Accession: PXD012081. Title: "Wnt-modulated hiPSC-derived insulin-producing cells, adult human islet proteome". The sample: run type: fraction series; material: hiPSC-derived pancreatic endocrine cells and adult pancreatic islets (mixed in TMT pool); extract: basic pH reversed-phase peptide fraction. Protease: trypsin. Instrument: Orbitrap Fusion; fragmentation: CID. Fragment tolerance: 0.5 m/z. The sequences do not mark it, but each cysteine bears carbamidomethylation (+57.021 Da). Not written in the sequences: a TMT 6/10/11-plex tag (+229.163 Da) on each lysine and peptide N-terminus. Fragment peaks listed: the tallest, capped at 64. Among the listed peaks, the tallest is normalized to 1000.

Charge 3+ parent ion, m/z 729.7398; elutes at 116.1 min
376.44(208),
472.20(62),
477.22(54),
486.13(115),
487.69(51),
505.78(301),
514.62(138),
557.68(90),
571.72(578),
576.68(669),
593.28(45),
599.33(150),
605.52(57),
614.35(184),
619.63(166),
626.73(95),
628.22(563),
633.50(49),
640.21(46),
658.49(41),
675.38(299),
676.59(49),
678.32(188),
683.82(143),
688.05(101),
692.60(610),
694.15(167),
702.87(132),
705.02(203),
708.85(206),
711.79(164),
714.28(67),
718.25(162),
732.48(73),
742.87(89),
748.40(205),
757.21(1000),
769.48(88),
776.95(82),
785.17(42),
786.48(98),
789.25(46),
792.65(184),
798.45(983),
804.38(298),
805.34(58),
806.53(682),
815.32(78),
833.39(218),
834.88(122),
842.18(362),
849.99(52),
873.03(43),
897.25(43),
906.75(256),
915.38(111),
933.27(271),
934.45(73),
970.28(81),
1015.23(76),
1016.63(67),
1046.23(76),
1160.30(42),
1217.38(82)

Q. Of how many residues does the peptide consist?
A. 15 residues.

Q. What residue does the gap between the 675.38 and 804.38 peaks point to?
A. Spacing 129.00 -> glutamate (E), residue mass 129.04.

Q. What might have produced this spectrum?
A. ELFLTHGNLEEVAEK
Certainty: 99%
Other candidates: none in contention

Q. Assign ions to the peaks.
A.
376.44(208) y1,
472.20(62) b2,
477.22(54) ?,
486.13(115) b6(2+) or y11(3+),
487.69(51) ?,
505.78(301) ?,
514.62(138) b7(2+),
557.68(90) ?,
571.72(578) b8(2+),
576.68(669) y3,
593.28(45) ?,
599.33(150) ?,
605.52(57) ?,
614.35(184) ?,
619.63(166) ?,
626.73(95) ?,
628.22(563) b9(2+),
633.50(49) ?,
640.21(46) ?,
658.49(41) y4-NH3,
675.38(299) y4,
676.59(49) ?,
678.32(188) y10(2+),
683.82(143) ?,
688.05(101) ?,
692.60(610) b10(2+),
694.15(167) ?,
702.87(132) ?,
705.02(203) ?,
708.85(206) ?,
711.79(164) ?,
714.28(67) ?,
718.25(162) ?,
732.48(73) b4,
742.87(89) ?,
748.40(205) ?,
757.21(1000) b11(2+),
769.48(88) ?,
776.95(82) ?,
785.17(42) y12(2+),
786.48(98) y5-H2O,
789.25(46) ?,
792.65(184) ?,
798.45(983) ?,
804.38(298) y5,
805.34(58) y5 M+1,
806.53(682) b12(2+),
815.32(78) ?,
833.39(218) ?,
834.88(122) ?,
842.18(362) b13(2+),
849.99(52) ?,
873.03(43) ?,
897.25(43) ?,
906.75(256) b14(2+),
915.38(111) y14(2+),
933.27(271) ?,
934.45(73) ?,
970.28(81) ?,
1015.23(76) ?,
1016.63(67) ?,
1046.23(76) ?,
1160.30(42) ?,
1217.38(82) ?

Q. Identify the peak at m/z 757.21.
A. For m/z 757.21, the assignment is b11(2+): the first 11 residues (ELFLTHGNLEE), charge 2+.

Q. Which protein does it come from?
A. HAUS augmin-like complex subunit 3 (HAUS3, Q68CZ6), residues 463 to 477.